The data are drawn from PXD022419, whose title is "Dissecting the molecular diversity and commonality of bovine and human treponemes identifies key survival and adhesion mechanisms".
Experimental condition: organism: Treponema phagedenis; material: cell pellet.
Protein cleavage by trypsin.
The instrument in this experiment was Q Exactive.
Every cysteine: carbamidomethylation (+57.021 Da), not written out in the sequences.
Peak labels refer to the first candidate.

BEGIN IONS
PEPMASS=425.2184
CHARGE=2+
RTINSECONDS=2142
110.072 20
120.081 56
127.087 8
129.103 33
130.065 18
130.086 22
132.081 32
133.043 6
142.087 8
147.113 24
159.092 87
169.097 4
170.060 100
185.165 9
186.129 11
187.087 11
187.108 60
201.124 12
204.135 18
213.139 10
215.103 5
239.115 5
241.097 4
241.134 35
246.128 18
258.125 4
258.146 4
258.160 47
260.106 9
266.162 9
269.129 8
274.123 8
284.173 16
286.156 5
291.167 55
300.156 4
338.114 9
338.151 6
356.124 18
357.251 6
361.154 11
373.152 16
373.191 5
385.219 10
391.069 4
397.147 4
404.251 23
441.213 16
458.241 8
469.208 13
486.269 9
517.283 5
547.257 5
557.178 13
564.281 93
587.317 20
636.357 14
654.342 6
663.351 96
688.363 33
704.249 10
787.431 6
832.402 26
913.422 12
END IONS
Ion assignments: 147.113 (y1) | 204.135 (y2) | 291.167 (y3) | 404.251 (y4) | 564.281 (y5) | 663.351 (y6) | 286.156 (b2) | 129.103 (y1-H2O) | 130.086 (y1-NH3) | 187.108 (y2-NH3) | 547.257 (y5-NH3) | 258.160 (a2) | 201.124 (internal-LS) | 246.128 (internal-CL-CO) | 258.146 (internal-LSG) | 260.106 (internal-VC) | 274.123 (internal-CL) | 361.154 (internal-CLS) | 373.191 (internal-VCL) | 133.043 (immonium C(cam)) | 159.092 (immonium W)
Ranked matches:
* WVCLSGK 99%
Elemental formula: C38H60N10O10S; Explained intensity: 50%; Backbone bonds with an ion: 6 of 6; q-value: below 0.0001; Protein: Urocanate hydratase (hutU, A0A0B7GRK8); Position in protein: 454-460; Observed mass: 848.422 Da; Residues whose order the peaks leave open: none
Probably mixed in: DVFGSDHCPIK, charge 3, m/z 425.53; its peaks: 215.103 (b2) | 357.251 (y3) | 517.283 (y4) | 654.342 (y5) | 913.422 (y8)